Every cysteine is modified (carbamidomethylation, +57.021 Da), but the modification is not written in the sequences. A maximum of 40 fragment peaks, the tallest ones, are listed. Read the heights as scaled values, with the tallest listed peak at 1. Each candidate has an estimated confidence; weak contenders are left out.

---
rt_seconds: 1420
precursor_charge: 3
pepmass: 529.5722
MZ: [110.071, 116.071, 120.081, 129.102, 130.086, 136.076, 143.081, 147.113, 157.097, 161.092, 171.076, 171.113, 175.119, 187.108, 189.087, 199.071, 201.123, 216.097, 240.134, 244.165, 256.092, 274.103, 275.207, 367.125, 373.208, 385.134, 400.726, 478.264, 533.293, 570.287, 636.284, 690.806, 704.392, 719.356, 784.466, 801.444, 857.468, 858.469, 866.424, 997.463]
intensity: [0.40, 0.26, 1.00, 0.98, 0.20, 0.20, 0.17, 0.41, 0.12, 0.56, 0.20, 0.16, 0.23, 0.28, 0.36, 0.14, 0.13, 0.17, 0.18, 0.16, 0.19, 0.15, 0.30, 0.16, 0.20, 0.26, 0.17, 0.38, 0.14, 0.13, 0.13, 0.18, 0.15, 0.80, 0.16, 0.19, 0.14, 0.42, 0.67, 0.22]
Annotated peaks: y(1) +K 147.113 | y(2) +K 275.207 | y(4) +EE 533.293 | y(6) +GE 719.356 | y(7) +F 866.424 | y(8) +M 997.463 | b(2) +TS 189.087 | y(1)-H2O 129.102 | y(1)-NH3 130.086 | y(12)-H2O^2 690.806 | b(2)-H2O 171.076 | a(2) 161.092 | internal SQ 216.097 | internal GSE-H2O 256.092 | internal GSE 274.103 | immonium F 120.081
Proposed sequence: TSQGSEMFGEEEKK, 99%
PTMs: none; Chemical formula: C65H103N17O27S; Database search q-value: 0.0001; Species: Sparus aurata

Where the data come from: Organism(s): Sparus aurata. Experimental condition: material: skin mucus; treatment: hypoxia. Digested with trypsin. For these measurements the instrument was Q Exactive.